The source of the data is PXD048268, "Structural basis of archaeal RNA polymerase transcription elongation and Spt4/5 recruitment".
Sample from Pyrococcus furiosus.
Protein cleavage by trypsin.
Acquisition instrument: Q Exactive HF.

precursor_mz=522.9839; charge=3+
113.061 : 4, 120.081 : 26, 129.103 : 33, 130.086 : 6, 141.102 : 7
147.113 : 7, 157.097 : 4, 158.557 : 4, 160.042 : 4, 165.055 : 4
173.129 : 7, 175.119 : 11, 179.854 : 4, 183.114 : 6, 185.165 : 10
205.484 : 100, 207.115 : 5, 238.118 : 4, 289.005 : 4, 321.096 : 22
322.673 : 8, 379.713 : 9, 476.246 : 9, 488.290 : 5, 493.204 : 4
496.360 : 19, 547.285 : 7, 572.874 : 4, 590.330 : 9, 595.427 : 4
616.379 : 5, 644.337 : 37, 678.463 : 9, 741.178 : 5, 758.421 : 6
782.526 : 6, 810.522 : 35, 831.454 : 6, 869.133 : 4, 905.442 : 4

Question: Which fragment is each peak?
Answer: {"644.337": "y7", "810.522": "b7", "129.103": "y1-18", "496.360": "b4", "678.463": "b6-18", "476.246": "y5", "322.673": "y7(2+)", "547.285": "y6", "147.113": "y1", "782.526": "a7", "130.086": "y1-17", "595.427": "b5"}

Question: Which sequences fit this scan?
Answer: RIILVTNLPASGNAK (0.99)

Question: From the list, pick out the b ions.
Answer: b4, b5 and b7.

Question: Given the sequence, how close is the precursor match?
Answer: Calculated m/z: 522.9824; error: +2.9 ppm.

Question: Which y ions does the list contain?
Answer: y1, y5, y6 and y7.

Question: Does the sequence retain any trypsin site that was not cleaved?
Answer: Uncut after R1; total 1.